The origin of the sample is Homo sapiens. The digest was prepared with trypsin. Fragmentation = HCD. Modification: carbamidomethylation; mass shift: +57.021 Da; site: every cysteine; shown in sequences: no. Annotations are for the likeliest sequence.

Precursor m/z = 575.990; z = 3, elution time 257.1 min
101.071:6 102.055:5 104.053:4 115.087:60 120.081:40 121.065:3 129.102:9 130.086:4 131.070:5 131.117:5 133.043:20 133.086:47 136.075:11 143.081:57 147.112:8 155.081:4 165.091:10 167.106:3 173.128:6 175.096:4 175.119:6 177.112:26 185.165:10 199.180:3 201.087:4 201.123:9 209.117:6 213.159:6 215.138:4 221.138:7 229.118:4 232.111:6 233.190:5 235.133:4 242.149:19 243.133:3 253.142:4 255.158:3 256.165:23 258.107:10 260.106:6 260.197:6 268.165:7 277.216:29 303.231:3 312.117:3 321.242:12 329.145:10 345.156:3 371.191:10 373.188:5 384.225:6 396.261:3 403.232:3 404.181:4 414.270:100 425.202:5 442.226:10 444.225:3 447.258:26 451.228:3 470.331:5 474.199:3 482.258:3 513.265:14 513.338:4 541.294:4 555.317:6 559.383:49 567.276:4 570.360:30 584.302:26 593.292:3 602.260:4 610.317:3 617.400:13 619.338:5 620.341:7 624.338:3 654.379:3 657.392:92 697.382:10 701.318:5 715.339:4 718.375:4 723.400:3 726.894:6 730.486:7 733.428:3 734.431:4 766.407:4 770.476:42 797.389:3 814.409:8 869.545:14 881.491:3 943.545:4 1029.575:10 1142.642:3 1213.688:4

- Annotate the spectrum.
  101.071 imm(Q), 102.055 imm(E), 115.087 a(1), 129.102 y(1)-H2O, 130.086 y(1)-NH3, 133.043 imm(C(cam)), 143.081 b(1), 147.112 y(1), 155.081 int. PG, 173.128 int. IS-CO, 185.165 int. VI-CO, 201.087 int. EA, 201.123 int. IS, 213.159 int. VI, 232.111 int. CV-CO, 242.149 int. LQ, 256.165 b(2), 258.107 int. QE, 260.106 int. CV, 260.197 y(2), 268.165 int. PGL, 329.145 int. QEA, 345.156 int. ALC, 371.191 int. LQE, 373.188 int. LCV, 384.225 b(3), 396.261 y(4)-H2O, 414.270 y(4), 442.226 int. LQEA, 444.225 int. ALCV, 474.199 int. EALC, 513.265 b(4), 513.338 y(5), 567.276 b(5)-NH3, 570.360 y(6), 584.302 b(5), 657.392 y(7), 697.382 b(6), 726.894 y(14)-H2O^2, 770.476 y(8), 869.545 y(9), 1029.575 y(10), 1213.688 y(12)

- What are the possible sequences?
    [+43.0058]-VLQEALCVISGVPGLK, probability 0.99

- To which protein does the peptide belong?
  Stalled ribosome sensor GCN1 (GCN1, Q92616), residues 642 to 657.

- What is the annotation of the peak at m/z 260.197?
  The ion observed at m/z 260.197 is y(2). It represents the last 2 residues (LK), charge 1+.

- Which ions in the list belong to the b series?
  b1, b2, b3, b4, b5 and b6.

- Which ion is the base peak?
  The peak at m/z 414.270 is assigned to y(4), which represents the last 4 residues (PGLK), charge 1+.